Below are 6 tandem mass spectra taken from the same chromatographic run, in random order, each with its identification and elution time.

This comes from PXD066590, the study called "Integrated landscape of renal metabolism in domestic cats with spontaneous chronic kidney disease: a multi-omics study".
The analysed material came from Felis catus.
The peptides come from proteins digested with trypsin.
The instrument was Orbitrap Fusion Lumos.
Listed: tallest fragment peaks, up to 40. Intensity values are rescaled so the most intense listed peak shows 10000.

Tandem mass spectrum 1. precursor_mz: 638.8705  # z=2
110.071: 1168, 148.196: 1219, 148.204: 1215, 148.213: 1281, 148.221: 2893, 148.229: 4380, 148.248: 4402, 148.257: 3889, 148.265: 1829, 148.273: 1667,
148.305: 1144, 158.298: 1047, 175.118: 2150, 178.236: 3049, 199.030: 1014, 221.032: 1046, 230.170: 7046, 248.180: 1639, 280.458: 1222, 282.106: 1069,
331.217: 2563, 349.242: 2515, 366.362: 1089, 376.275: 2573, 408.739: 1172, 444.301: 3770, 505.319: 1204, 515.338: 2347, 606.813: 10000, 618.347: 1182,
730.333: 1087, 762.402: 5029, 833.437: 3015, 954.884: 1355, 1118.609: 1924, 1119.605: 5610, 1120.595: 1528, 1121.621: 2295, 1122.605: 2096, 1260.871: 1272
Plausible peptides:
1) (+229.16)-TIAPC(+57.02)Q(+0.98)K(+229.16) (0.99)
Matched peaks: 230.170 [intact tag], 331.217 [b1], 376.275 [y1], 444.301 [b2], 505.319 [y2], 515.338 [b3], 762.402 [y4], 833.437 [y5]
Eluted at 31.9 min

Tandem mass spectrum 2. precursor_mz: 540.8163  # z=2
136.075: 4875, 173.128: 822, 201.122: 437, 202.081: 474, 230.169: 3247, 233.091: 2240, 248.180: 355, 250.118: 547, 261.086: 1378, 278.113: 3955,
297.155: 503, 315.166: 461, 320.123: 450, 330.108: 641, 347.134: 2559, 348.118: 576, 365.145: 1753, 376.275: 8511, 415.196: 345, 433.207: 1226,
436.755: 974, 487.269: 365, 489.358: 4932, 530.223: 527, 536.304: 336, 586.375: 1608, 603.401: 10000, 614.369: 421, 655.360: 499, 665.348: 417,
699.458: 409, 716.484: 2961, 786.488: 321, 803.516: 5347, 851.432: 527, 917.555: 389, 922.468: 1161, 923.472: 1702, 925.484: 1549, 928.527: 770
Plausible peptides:
1) YNSLNLK(+229.16) (0.99)
Matched peaks: 136.075 [Y immonium], 173.128 [int(SL-CO)], 201.122 [int(SL)], 202.081 [int(NS)], 230.169 [intact tag], 250.118 [a2], 261.086 [b2-NH3], 278.113 [b2], 297.155 [int(NSL-H2O)], 315.166 [int(NSL)], 347.134 [b3-H2O], 348.118 [b3-NH3], 365.145 [b3], 376.275 [y1], 489.358 [y2], 586.375 [y3-NH3], 603.401 [y3], 699.458 [y4-NH3], 716.484 [y4], 786.488 [y5-NH3], 803.516 [y5], 917.555 [y6]
Eluted at 36.7 min

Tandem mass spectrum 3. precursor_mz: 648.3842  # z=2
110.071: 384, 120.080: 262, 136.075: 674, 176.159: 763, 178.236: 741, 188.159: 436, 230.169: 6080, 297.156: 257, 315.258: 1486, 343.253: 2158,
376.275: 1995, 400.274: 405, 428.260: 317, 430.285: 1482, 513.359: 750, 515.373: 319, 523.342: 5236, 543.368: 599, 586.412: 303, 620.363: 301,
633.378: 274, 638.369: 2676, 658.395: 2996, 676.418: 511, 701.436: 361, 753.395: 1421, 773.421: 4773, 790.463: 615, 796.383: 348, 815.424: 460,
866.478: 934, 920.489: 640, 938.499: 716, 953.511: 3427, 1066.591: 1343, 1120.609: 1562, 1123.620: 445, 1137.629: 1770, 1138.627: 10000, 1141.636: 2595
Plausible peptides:
1) (+229.16)-LSLDDFK(+229.16) (0.99)
Matched peaks: 120.080 [F immonium], 230.169 [intact tag], 315.258 [a1], 343.253 [b1], 376.275 [y1], 430.285 [b2], 515.373 [a3], 523.342 [y2], 543.368 [b3], 620.363 [y3-H2O], 638.369 [y3], 658.395 [b4], 753.395 [y4], 773.421 [b5], 866.478 [y5], 920.489 [b6], 953.511 [y6]
Eluted at 122.9 min

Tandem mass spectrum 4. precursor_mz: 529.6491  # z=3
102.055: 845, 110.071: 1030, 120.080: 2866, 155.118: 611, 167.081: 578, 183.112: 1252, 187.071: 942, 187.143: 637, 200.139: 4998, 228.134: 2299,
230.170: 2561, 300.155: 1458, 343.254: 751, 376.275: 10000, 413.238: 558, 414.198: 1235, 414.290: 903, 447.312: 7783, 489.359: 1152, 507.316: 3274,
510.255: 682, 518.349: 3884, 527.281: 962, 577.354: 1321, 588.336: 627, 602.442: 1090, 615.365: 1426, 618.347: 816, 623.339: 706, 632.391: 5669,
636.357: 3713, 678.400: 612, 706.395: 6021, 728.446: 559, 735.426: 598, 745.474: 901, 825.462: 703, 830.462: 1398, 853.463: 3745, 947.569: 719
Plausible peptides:
1) NLGELITTLNAAK(+229.16) (0.99)
Matched peaks: 102.055 [E immonium], 187.071 [int(GE)], 200.139 [a2], 228.134 [b2], 230.170 [intact tag], 300.155 [int(LGE)], 376.275 [y1], 413.238 [int(LGEL)], 414.198 [b4], 447.312 [y2], 510.255 [b5-NH3], 518.349 [y3], 527.281 [b5], 615.365 [y4-NH3], 623.339 [b6-NH3], 632.391 [y4], 728.446 [y5-NH3], 745.474 [y5], 947.569 [y7]
Eluted at 132.6 min

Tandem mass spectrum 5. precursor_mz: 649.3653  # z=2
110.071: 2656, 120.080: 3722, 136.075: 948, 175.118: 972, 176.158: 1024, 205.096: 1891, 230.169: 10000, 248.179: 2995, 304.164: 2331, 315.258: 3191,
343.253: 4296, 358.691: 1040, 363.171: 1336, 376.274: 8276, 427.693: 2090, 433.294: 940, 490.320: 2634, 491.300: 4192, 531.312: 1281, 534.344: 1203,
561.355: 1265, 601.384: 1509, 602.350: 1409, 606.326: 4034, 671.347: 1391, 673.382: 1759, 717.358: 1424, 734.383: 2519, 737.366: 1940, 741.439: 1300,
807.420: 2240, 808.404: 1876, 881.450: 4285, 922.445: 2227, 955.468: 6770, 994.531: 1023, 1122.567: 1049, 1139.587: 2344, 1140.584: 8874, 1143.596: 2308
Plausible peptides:
1) (+229.16)-IFAMDDK(+229.16) (0.99)
Matched peaks: 120.080 [F immonium], 230.169 [intact tag], 315.258 [a1], 343.253 [b1], 376.274 [y1], 490.320 [b2], 491.300 [y2], 561.355 [b3], 606.326 [y3], 737.366 [y4], 807.420 [b5], 808.404 [y5], 922.445 [b6], 955.468 [y6]
Eluted at 103.7 min

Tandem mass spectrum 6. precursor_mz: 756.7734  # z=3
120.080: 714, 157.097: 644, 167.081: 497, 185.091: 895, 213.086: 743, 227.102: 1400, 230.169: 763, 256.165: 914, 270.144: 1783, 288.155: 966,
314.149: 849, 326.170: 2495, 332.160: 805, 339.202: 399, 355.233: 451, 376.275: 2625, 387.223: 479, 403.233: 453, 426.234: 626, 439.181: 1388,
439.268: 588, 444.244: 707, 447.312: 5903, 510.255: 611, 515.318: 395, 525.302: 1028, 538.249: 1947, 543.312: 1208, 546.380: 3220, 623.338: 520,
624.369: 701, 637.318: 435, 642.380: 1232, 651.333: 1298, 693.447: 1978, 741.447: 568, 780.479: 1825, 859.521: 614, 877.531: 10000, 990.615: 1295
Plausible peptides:
1) SSLVGVVVPDPEVLPSFVAK(+229.16) (0.99)
Matched peaks: 120.080 [F immonium], 157.097 [int(VG)], 167.081 [int(PS-H2O)], 185.091 [int(PS)], 213.086 [int(PD)], 227.102 [int(PE)], 230.169 [intact tag], 256.165 [int(VGV)], 270.144 [b3-H2O], 288.155 [b3], 314.149 [int(PSF-H2O)], 326.170 [int(PEV)], 332.160 [int(PSF)], 355.233 [int(VGVV)], 376.275 [y1], 387.223 [b4], 426.234 [b5-H2O], 439.181 [int(PDPE)], 439.268 [y6 2+], 444.244 [b5], 447.312 [y2], 515.318 [a6], 525.302 [b6-H2O], 538.249 [int(PDPEV)], 543.312 [b6], 546.380 [y3], 623.338 [int(PEVLPS)], 624.369 [b7-H2O], 642.380 [b7], 651.333 [int(PDPEVL)], 693.447 [y4], 741.447 [b8], 780.479 [y5], 859.521 [y6-H2O], 877.531 [y6], 990.615 [y7]
Eluted at 153.1 min